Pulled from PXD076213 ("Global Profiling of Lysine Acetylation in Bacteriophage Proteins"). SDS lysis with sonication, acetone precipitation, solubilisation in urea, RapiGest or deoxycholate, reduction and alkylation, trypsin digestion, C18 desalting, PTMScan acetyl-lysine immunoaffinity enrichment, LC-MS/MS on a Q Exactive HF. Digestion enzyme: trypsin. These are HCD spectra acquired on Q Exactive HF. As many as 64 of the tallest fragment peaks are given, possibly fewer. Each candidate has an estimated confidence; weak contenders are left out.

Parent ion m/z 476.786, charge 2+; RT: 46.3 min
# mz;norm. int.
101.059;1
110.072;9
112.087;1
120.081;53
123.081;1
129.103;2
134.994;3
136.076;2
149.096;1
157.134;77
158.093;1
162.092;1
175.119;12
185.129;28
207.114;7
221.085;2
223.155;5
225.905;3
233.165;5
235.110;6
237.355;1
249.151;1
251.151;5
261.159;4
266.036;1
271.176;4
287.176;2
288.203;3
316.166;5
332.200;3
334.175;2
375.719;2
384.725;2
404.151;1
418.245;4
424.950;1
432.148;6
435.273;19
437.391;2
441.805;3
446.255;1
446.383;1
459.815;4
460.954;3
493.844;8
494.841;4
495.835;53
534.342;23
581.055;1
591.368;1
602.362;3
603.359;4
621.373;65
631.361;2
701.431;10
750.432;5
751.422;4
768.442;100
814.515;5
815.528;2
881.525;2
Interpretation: ALFSVFLR [0.99]
PTMs: none
Elemental formula: C47H73N11O10
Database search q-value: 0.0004
Measured neutral mass: 951.557 Da
Order not shown by the fragments: none
Assignments: 112.087 immonium R-NH3 | 120.081 immonium F | 157.134 a2 | 158.093 y1-NH3 | 175.119 y1 | 185.129 b2 | 207.114 internal-FS-CO | 233.165 internal-LF-CO | 235.110 internal-FS | 261.159 internal-LF | 271.176 y2-NH3 | 288.203 y2 | 316.166 internal-FSV-H2O | 332.200 b3 | 334.175 internal-FSV | 375.719 y6-H2O++ | 384.725 y6++ | 418.245 y3-NH3 | 435.273 y3 | 534.342 y4 | 603.359 y5-H2O | 621.373 y5 | 750.432 y6-H2O | 751.422 y6-NH3 | 768.442 y6 | 881.525 y7